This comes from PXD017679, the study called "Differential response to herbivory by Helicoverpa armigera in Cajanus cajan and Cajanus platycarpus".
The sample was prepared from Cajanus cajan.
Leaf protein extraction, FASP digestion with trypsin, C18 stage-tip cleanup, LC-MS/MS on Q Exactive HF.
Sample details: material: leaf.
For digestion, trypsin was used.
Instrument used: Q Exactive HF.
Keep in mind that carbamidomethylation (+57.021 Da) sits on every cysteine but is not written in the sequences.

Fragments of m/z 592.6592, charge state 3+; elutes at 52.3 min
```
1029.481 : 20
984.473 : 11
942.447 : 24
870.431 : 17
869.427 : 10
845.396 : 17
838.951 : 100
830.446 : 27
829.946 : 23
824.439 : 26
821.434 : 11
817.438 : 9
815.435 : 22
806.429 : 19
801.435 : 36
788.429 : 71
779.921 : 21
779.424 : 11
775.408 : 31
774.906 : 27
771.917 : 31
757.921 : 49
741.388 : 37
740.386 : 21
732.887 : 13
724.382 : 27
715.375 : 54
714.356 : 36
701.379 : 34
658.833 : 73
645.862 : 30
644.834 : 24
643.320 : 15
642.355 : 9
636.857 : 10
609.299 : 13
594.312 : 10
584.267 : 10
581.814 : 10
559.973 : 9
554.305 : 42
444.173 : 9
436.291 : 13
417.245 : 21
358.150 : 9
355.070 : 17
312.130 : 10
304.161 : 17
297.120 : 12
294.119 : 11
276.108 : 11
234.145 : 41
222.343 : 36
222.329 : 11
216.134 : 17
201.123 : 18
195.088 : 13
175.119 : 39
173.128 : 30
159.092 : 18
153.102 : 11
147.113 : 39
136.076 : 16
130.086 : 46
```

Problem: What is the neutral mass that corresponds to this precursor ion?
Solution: 1774.956 Da = 3 × (m/z − 1.00728).

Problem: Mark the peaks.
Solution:
* 147.113 = y1
* 234.145 = y2
* 645.862 = y10^2
* 788.429 = y13^2
* 838.951 = y14^2
* 201.123 = b2
* 642.355 = b6
* 594.312 = b10^2
* 658.833 = b11^2
* 715.375 = b12^2
* 771.917 = b13^2
* 815.435 = b14^2
* 130.086 = y1-17
* 216.134 = y2-18
* 636.857 = y10-18^2
* 779.424 = y13-18^2
* 779.921 = y13-17^2
* 829.946 = y14-18^2
* 830.446 = y14-17^2
* 806.429 = b14-18^2
* 173.128 = a2
* 136.076 = imm. Y

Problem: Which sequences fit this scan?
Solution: VTGLDRPYREELLSK
Estimated confidence: confident
Other possibilities: none

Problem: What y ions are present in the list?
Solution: y1, y2, y10, y13 and y14.

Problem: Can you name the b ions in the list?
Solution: b2, b6, b10, b11, b12, b13 and b14.

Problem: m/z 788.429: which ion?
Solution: m/z 788.429 = y13^2; the last 13 residues (GLDRPYREELLSK), charge 2+.